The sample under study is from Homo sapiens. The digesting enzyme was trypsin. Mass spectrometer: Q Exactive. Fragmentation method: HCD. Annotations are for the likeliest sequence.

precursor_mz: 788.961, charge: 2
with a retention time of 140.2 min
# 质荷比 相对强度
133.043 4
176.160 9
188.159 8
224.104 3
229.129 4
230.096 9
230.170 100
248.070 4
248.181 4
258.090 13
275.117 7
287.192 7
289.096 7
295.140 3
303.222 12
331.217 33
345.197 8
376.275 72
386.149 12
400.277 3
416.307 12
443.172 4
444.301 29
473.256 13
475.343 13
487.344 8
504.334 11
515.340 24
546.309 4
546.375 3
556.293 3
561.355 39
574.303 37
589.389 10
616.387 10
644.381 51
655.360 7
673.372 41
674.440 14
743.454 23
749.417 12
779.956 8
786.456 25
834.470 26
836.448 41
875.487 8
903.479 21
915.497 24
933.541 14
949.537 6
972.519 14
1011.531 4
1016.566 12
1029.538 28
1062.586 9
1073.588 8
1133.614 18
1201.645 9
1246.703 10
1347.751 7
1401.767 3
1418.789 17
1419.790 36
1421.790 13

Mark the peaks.
376.275 (y1) | 504.334 (y2) | 561.355 (y3) | 674.440 (y4) | 834.470 (y5) | 933.541 (y6) | 1062.586 (y7) | 1133.614 (y8) | 1246.703 (y9) | 331.217 (b1) | 444.301 (b2) | 515.340 (b3) | 644.381 (b4) | 743.454 (b5) | 903.479 (b6) | 1016.566 (b7) | 1073.588 (b8) | 1201.645 (b9) | 303.222 (a1) | 416.307 (a2) | 487.344 (a3) | 616.387 (a4) | 875.487 (a6) | 779.956 (prec-18^2) | 133.043 (imm C(cam)) | 230.170 (whole tag)

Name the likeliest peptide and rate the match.
(+229.16)-TLAEVC(+57.02)LGQK(+229.16)
Assignment confidence: almost certain, 99%